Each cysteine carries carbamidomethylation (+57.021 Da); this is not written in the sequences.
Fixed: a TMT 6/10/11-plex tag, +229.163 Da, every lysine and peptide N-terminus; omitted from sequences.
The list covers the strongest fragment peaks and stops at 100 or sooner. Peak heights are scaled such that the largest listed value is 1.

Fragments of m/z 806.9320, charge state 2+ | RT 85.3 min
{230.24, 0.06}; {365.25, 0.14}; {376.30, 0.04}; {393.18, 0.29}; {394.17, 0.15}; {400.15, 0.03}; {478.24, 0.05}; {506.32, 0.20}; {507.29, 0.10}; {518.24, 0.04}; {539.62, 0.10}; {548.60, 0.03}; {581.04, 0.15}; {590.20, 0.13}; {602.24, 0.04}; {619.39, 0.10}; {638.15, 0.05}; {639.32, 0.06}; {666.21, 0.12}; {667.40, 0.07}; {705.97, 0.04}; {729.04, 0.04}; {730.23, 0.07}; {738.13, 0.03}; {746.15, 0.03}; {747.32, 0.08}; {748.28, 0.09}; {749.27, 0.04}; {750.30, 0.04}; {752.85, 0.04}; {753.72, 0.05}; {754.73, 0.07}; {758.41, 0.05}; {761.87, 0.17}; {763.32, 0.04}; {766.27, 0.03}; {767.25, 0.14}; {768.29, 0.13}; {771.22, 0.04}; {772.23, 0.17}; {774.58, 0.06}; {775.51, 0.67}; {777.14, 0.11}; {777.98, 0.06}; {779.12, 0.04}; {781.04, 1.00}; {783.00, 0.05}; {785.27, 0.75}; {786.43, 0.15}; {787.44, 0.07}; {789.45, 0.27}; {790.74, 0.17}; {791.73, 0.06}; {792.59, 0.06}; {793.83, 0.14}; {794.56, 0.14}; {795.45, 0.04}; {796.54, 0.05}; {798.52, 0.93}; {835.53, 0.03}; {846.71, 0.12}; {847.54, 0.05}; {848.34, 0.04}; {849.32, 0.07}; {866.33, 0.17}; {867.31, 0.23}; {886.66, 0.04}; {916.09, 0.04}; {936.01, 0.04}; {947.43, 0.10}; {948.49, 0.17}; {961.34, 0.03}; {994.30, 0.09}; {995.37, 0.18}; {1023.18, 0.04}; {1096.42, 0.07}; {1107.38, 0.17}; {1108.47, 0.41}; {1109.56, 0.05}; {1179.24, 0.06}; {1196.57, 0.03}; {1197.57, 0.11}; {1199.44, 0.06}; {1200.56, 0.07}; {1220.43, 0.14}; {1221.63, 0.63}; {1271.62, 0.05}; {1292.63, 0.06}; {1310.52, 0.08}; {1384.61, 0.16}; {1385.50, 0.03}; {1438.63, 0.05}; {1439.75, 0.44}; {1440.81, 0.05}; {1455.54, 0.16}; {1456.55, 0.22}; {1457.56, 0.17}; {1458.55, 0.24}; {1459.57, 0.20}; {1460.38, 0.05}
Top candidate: YLCTVQTTLER
Confidence: firm
Mods: only the fixed ones; Formula: C67[13C]4H118N17[15N]O22S; Theoretical neutral mass: 1611.8493 Da; Error: +0.1 ppm; Bonds covered: 9 of 10; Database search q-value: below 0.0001; Protein: Contactin-6 (Cntn6, Q9JMB8); Species: Mus musculus; Neutral mass: 1611.849 Da; Order taken from the database: L9-E10
Peaks accounted for: y4 at 518.24, y5 at 619.39, y6 at 747.32, y8 at 947.43, y9 at 1107.38, y10 at 1220.43, b1 at 393.18, b2 at 506.32, b3 at 666.21, b4 at 767.25, b5 at 866.33, b6 at 994.30, b8 at 1196.57, b10 at 1438.63, y3-17 at 400.15, y6-17 at 730.23, b9-17 at 1292.63, a1 at 365.25, a2 at 478.24, a3 at 638.15

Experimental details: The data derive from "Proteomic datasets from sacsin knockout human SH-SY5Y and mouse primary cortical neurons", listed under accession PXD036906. In terms of species, the sample is from Mus musculus. Proteins were digested with trypsin. Precursor fragmentation: CID. Fragment m/z values are accurate only to about 0.5.